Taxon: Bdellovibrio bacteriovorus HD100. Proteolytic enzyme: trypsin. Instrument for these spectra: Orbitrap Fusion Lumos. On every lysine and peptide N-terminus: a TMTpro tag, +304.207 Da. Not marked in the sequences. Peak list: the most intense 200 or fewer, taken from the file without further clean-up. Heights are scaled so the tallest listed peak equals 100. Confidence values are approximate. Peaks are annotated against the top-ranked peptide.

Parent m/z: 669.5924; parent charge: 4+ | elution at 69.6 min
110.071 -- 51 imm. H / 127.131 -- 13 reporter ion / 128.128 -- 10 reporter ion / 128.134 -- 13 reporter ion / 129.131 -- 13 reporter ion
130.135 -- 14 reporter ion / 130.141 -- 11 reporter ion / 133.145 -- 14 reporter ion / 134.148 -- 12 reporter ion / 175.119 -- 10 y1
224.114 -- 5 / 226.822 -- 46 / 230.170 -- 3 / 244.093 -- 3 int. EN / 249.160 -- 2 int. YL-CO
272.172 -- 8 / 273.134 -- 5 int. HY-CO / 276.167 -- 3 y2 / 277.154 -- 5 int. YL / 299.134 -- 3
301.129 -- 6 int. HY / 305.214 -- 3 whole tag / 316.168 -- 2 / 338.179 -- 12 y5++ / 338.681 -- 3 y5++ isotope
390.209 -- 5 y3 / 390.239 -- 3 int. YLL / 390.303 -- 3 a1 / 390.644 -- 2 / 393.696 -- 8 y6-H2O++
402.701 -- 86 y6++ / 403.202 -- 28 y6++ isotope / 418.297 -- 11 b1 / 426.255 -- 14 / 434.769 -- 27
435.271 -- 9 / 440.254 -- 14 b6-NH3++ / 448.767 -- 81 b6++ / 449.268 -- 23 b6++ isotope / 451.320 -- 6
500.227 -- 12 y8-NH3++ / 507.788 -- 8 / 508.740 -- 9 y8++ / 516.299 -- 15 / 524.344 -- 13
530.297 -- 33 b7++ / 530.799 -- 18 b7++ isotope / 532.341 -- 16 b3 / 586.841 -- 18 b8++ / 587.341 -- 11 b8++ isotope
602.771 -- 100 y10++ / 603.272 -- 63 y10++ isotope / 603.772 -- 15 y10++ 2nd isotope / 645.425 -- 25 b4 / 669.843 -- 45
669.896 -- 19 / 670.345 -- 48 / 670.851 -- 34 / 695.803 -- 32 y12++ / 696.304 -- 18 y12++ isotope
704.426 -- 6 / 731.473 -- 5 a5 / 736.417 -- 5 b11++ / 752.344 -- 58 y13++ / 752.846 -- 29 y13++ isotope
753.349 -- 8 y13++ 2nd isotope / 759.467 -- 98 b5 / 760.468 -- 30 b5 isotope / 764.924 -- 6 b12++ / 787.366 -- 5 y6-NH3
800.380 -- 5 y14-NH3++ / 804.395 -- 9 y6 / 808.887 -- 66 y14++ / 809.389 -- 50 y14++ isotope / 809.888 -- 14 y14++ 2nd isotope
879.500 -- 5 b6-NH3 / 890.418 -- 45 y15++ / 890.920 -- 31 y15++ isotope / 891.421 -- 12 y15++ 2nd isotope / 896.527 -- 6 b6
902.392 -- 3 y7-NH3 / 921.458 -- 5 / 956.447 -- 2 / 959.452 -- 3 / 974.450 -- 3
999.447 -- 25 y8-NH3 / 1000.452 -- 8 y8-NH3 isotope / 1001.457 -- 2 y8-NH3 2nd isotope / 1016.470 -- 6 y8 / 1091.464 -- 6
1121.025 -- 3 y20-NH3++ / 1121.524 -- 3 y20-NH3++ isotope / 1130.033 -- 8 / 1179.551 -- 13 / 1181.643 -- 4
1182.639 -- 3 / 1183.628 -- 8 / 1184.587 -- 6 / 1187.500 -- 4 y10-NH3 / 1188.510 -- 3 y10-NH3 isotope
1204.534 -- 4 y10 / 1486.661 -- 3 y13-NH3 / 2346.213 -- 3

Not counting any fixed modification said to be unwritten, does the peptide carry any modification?
The answer is no.

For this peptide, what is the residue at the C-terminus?
Arginine (R).

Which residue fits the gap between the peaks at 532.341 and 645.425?
A difference of 113.084 is observed; it matches leucine or isoleucine (L/I), residue mass 113.084.

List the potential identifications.
IGGLNHYLLADGMPDERENTR
Confidence in the match: almost certain, 99%

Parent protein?
Probable chemoreceptor glutamine deamidase CheD (cheB, Q6MQ99), residues 40 to 60.

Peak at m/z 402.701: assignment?
m/z 402.701 is labelled y6++, which refers to the last 6 residues (ERENTR), charge 2+.

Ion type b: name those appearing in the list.
b1, b3, b4, b5, b6, b7, b8, b11 and b12.